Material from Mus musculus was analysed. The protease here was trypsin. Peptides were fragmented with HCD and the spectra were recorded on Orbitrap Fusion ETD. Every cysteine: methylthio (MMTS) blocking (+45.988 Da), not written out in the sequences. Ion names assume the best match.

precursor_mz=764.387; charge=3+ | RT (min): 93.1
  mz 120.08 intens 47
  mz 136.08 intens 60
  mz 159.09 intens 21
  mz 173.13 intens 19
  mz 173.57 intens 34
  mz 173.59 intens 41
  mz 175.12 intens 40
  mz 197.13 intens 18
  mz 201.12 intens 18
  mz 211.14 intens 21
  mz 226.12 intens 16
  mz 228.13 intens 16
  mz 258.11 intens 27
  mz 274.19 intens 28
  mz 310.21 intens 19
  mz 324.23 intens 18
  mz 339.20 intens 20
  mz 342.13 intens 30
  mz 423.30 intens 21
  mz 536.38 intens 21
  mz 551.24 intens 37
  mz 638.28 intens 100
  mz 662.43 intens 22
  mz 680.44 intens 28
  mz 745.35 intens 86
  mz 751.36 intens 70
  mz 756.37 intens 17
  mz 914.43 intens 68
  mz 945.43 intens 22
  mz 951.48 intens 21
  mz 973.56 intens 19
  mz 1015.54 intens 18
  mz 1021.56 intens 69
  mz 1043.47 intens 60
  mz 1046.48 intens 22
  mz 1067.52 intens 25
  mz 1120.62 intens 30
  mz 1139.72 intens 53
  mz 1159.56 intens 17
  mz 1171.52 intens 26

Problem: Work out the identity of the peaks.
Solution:
ion	m/z
y5	638.28
y6	751.36
b10	1021.56
y7	914.43
immonium Y	136.08
y8	1043.47
y1	175.12
y4	551.24
internal-PED	342.13
b11	1120.62
b7	680.44
internal-QE	258.11
y9	1171.52
b7-H2O	662.43
internal-PL	211.14
b5	536.38
b4	423.30
b3	310.21
internal-LS-CO	173.13
internal-PLI	324.23
b2	197.13
internal-LS	201.12
internal-VQ	228.13

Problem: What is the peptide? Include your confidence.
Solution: VPLILGSPEDVQEYLSCVQR, confident